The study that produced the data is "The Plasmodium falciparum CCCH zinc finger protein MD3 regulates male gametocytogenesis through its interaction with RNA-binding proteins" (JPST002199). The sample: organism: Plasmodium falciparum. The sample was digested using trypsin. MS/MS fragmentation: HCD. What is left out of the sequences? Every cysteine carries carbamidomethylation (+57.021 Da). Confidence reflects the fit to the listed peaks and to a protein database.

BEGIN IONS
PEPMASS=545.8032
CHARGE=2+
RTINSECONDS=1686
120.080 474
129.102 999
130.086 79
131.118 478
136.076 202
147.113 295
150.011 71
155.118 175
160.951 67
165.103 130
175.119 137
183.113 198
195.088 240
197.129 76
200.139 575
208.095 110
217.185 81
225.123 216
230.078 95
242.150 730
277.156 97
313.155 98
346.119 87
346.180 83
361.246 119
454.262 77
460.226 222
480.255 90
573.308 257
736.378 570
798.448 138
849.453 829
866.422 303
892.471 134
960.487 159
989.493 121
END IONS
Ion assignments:
m/z 175.119: y1
m/z 346.180: y3
m/z 460.226: y4
m/z 573.308: y5
m/z 736.378: y6
m/z 849.453: y7
m/z 242.150: b2
m/z 960.487: y8-NH3
m/z 225.123: b2-NH3
m/z 136.076: Y immonium
Putative peptide: LQIYLNGNR
Match confidence: high
PTMs: none | Formula: C48H79N15O14 | Error: -1.1 ppm | Bonds covered: 6 of 8 | Observed mass: 1089.592 Da | Residues the ladder does not order: L1-Q2, G7-N8